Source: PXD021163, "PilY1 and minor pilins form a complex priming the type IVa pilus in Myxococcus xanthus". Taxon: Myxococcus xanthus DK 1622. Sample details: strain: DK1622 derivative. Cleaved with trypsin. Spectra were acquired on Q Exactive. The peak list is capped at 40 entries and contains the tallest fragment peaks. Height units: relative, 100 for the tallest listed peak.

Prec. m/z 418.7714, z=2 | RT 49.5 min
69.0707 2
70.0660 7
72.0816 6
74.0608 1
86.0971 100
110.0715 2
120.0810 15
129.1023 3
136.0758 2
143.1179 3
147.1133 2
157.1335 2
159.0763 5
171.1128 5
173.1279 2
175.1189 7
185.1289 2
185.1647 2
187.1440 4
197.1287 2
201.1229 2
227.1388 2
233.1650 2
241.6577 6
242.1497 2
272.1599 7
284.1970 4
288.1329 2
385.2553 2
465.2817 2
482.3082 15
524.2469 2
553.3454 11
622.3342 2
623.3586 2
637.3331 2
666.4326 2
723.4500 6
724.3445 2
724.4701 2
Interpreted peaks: immonium P = 70.0660; immonium L/I = 86.0971; a2 = 143.1179; int IA-CO = 157.1335; b2 = 171.1128; y1 = 175.1189; int IA = 185.1289; y4^2+ = 241.6577; int GIA = 242.1497; b3 = 284.1970; y3 = 385.2553; y4-NH3 = 465.2817; y4 = 482.3082; y5 = 553.3454; y6 = 666.4326; y7 = 723.4500
Peptide call: LGIAPPLR 99%
Molecular formula: C39H69N11O9 | Monoisotopic mass: 835.5280 Da | Precursor error: +0.3 ppm | Explained intensity: 71% | Cleavages seen: 6 of 7 | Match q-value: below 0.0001 | Protein: Phosphatidate phosphatase APP1 catalytic domain-containing protein (MXAN_0055, Q1DG85)